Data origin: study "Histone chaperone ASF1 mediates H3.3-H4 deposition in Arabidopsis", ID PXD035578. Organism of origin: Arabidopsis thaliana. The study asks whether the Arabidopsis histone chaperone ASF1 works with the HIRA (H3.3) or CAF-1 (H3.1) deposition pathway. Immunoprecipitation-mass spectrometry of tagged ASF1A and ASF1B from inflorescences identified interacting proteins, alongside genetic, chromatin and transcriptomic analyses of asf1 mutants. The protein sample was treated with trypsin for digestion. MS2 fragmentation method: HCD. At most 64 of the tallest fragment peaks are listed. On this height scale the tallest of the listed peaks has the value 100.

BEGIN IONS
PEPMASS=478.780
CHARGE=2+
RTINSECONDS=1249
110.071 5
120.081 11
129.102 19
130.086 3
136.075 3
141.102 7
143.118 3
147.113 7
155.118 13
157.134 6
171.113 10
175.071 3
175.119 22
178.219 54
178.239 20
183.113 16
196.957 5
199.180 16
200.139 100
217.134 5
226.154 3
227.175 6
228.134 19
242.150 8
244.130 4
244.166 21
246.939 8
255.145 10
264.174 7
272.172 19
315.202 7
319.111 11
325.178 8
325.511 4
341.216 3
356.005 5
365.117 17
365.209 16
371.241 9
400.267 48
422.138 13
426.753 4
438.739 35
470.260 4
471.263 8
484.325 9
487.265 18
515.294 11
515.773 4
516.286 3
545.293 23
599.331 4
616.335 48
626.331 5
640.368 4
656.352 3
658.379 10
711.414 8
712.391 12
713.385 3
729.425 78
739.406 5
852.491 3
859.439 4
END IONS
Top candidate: NILTDKPR
Confidence: near certain
Mods: none
Elemental formula: C41H73N13O13
Share of listed intensity explained: 45%
Bonds covered: 6 of 7
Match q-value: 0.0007
Measured neutral mass: 955.545 Da
Annotation: y1 (175.119) | int IL-CO (199.180) | a2 (200.139) | int KP (226.154) | int IL (227.175) | b2 (228.134) | int DK (244.130) | y2-NH3 (255.145) | y2 (272.172) | b3 (341.216) | y3 (400.267) | y4 (515.294) | y5 (616.335) | y6-H2O (711.414) | y6 (729.425)